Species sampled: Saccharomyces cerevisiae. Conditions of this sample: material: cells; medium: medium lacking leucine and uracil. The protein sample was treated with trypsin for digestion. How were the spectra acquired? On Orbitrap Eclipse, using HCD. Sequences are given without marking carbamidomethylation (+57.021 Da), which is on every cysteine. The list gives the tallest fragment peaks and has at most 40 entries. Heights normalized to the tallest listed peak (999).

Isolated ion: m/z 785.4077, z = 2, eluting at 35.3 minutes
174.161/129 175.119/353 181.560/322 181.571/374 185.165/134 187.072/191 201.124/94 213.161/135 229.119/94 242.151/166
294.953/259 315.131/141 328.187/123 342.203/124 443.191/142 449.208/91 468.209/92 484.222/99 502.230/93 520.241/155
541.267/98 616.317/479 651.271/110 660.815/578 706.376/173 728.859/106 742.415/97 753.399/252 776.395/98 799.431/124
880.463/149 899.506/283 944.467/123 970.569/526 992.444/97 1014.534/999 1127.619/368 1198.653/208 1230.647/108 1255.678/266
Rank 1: GEQGAIDIK(+42.01)GGNVNR, 0.99
Precursor mass error: +6.5 ppm | Share of listed intensity explained: 47% | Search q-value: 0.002 | Source protein: Small ribosomal subunit protein mS35 (RSM24, Q03976) | Protein's organism: Saccharomyces cerevisiae | Precursor neutral mass: 1568.801 Da | Residues the ladder does not order: G1-E2, I8-K9, G10-N14
Peak identities: y1+ at 175.119, b2+ at 187.072, int. ID-CO at 201.124, int. ID at 229.119, int. GAI at 242.151, b3+ at 315.131, int. IDI at 342.203, b5+ at 443.191, y6+ at 616.317, p-H2O++ at 776.395, y8+ at 899.506, y9+ at 1014.534, y10+ at 1127.619, y11+ at 1198.653, y12+ at 1255.678